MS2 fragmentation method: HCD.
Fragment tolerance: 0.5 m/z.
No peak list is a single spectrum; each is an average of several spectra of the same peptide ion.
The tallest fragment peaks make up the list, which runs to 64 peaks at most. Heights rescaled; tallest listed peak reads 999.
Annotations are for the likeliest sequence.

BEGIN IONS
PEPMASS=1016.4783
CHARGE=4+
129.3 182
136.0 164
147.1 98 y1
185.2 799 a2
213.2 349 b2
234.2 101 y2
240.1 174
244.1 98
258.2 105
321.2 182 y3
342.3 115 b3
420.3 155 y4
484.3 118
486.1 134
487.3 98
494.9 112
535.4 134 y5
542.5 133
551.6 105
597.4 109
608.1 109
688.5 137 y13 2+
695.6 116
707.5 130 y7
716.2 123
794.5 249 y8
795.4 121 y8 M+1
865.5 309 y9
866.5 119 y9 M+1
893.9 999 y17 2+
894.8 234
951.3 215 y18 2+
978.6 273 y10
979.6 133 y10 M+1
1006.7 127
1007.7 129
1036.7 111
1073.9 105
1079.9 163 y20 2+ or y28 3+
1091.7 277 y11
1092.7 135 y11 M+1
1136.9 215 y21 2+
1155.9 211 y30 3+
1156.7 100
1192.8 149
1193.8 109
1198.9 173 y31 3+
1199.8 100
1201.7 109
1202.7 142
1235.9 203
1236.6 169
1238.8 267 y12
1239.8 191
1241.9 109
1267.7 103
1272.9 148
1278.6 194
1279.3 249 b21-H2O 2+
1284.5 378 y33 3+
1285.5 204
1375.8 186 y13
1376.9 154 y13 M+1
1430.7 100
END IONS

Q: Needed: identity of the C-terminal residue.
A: Lysine (K).

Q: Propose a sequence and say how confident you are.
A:
1. LVEQEDLQFHEEYMNEQDPSILHFLLASGDDVSSK, very strong

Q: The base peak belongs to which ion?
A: It is y17 2+ at m/z 893.9: the last 17 residues (PSILHFLLASGDDVSSK), charge 2+.

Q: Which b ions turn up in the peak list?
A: b2 and b3.

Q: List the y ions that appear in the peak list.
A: y1, y2, y3, y4, y5, y7, y8, y9, y10, y11, y12, y13, y17, y18, y21, y30, y31 and y33.

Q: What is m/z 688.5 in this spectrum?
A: m/z 688.5 is labelled y13 2+, which refers to the last 13 residues (HFLLASGDDVSSK), charge 2+.